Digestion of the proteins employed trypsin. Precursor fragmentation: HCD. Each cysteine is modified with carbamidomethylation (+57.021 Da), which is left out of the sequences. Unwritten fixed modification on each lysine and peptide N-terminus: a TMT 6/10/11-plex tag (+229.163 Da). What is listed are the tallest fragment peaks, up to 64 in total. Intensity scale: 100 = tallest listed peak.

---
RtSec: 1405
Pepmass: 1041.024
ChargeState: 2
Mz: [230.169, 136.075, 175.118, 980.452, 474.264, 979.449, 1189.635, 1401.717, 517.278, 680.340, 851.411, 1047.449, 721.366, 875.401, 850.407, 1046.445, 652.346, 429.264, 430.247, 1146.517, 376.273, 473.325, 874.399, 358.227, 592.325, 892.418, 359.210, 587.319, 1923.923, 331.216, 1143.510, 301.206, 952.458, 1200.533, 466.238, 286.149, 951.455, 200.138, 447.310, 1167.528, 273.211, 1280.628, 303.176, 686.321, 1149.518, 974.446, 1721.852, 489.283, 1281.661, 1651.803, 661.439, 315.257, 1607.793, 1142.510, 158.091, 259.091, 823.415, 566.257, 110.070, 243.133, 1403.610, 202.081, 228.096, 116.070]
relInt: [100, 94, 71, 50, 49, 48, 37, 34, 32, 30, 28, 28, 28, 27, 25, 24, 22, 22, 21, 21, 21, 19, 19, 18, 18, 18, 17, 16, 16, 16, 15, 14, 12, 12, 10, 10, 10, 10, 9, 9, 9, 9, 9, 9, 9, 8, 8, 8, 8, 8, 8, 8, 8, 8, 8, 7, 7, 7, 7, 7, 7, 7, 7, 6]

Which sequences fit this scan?
1. AESYPDSSTLVIDVAER	almost certain, 99%

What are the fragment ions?
- intact tag, 230.169
- imm(Y), 136.075
- y1, 175.118
- b7 isotope, 980.452
- y4, 474.264
- b7, 979.449
- y11, 1189.635
- y13, 1401.717
- b3, 517.278
- b4, 680.340
- a4, 652.346
- b2, 430.247
- b6, 892.418
- b1, 301.206
- a7 isotope, 952.458
- y2-H2O, 286.149
- a7, 951.455
- b9, 1167.528
- a1, 273.211
- b9-H2O, 1149.518
- a3, 489.283
- y15, 1651.803
- b13, 1607.793
- y1-NH3, 158.091
Looks chimeric with: QAYEEEYGSNLEDDVVGDTSGYYQR/3 at m/z 1039.46, with y2 303.176, b2 429.264, y3 466.238, b3 592.325, y5 686.321, b4 721.366, b5 850.407, y7 874.399, y9 1046.445, b7 1142.510